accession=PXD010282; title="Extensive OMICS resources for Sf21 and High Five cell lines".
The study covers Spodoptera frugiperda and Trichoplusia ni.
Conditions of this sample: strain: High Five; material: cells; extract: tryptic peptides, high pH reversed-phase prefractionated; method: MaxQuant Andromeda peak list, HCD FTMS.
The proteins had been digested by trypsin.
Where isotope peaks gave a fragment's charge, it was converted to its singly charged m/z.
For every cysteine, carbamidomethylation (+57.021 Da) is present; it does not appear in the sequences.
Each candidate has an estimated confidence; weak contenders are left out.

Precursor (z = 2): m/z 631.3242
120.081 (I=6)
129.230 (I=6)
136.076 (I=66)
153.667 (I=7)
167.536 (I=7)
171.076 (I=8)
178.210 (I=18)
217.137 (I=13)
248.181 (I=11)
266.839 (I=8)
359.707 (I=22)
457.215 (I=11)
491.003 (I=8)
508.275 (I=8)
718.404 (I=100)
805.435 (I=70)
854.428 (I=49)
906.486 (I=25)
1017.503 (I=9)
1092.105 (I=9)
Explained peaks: 508.275 [y3+ +WFR], 718.404 [y5+ +PL], 359.707 [y5++], 805.435 [y6+ +S], 906.486 [y7+ +T], 457.215 [b4+], 120.081 [imm(F)]
Proposed sequence: (-17.03)-QMLTSPLWFR
Certainty: 0.90
Formula: C60H88N14O14S
Calculated monoisotopic mass: 1260.6325 Da
Explained intensity: 53%
Bonds covered: 4 of 9
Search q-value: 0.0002
Measured neutral mass: 1260.634 Da
Stretches of unproven order: Q1-L3, P6-L7, W8-R10